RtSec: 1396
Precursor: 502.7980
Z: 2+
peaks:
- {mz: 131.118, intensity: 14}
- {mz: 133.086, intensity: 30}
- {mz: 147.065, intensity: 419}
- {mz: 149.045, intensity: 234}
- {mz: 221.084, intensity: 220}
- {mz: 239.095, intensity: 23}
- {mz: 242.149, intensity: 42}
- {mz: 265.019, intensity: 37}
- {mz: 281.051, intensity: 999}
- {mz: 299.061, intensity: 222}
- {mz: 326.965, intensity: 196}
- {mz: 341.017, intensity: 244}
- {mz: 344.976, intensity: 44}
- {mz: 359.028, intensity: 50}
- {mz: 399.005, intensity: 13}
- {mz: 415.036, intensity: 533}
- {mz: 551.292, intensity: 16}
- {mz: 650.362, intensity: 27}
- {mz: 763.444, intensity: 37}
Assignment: LQLVGVGYR (prob. 90%)
PTMs: none | Monoisotopic mass: 1003.5815 Da | Error: -0.0 ppm | Explained intensity: 4% | Cleavages seen: 3 of 8 | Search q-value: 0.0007 | Source protein: Large ribosomal subunit protein uL6 (rplF, P0AG57) | Species: Escherichia coli
Ions assigned:
mz,ion
242.149,b2
551.292,y5
650.362,y6
763.444,y7

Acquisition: Biological source: Escherichia coli. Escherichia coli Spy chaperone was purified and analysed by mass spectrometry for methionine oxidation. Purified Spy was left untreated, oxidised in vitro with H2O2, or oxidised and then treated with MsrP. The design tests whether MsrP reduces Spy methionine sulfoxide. The peptides result from digestion with trypsin. MS instrument: Orbitrap Astral.